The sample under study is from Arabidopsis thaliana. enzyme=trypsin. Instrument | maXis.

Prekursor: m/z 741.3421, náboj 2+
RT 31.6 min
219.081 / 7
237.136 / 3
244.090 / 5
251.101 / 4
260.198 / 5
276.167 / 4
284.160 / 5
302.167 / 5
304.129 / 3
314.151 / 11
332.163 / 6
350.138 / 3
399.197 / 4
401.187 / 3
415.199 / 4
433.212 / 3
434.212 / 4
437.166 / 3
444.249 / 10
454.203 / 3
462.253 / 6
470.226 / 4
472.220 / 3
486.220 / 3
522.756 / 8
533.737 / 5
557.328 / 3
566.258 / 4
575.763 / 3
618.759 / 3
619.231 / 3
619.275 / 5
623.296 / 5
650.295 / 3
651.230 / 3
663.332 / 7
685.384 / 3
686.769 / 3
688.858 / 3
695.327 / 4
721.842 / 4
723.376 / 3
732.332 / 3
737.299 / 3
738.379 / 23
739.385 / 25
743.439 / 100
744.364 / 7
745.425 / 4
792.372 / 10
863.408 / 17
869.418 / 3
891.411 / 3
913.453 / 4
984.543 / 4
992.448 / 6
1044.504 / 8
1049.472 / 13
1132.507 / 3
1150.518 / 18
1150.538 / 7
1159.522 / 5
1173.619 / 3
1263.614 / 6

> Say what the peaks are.
- 260.198: y2 +IK
- 462.253: y4 +SD
- 663.332: y6 +NS
- 792.372: y7 +E
- 863.408: y8 +A
- 992.448: y9 +E
- 1049.472: y10 +G
- 1150.518: y11 +T
- 575.763: y11^2
- 1263.614: y12 +L
- 219.081: b2 +MS
- 332.163: b3 +L
- 433.212: b4 +T
- 619.275: b6 +GE
- 444.249: y4-18
- 1132.507: y11-18
- 623.296: y12-18^2
- 314.151: b3-18
- 415.199: b4-18
- 472.220: b5-18
- 732.332: prec-18^2

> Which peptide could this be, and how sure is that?
1. MSLTGEAENSSDIK (very strong)

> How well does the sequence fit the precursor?
The m/z should be 741.3430 in theory, so the error is -1.3 ppm.

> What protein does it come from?
Tr-type G domain-containing protein (AXX17_At5g10290, A0A178UR52), residues 270 to 283 (other genes whose proteins hold it: 1).

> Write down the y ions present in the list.
y2, y4, y6, y7, y8, y9, y10, y11 and y12.